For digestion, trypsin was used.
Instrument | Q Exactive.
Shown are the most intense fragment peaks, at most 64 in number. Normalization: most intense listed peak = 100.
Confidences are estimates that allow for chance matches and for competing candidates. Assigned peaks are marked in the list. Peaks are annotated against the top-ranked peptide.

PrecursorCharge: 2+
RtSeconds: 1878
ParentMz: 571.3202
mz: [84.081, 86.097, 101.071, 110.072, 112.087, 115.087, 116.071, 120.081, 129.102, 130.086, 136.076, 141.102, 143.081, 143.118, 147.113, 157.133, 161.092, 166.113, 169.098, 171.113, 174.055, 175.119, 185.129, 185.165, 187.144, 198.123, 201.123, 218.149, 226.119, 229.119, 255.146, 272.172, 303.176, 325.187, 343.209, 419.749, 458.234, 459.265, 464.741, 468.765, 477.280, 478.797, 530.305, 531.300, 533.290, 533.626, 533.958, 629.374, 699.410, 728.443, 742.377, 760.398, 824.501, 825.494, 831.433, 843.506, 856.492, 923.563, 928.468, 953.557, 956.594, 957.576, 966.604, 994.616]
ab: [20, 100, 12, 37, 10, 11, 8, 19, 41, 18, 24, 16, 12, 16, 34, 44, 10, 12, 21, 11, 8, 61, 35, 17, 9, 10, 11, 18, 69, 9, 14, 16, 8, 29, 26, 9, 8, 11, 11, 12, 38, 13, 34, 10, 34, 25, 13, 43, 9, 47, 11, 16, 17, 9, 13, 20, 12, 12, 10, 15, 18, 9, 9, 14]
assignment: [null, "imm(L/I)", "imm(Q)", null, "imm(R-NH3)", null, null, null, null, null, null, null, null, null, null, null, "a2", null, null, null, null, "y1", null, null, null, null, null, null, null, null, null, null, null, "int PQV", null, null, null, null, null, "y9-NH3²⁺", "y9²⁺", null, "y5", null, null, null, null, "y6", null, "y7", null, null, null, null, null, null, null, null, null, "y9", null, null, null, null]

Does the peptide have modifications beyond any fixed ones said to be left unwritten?
Modifications to report: none.

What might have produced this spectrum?
STPQVVGLANR - 0.99
Probable co-eluting peptide: ALIALRGEVAK [z=2] - y1 147.11, b2 185.13, y2 218.15, b8 824.50, y8 843.51, b9 923.56, y9 956.59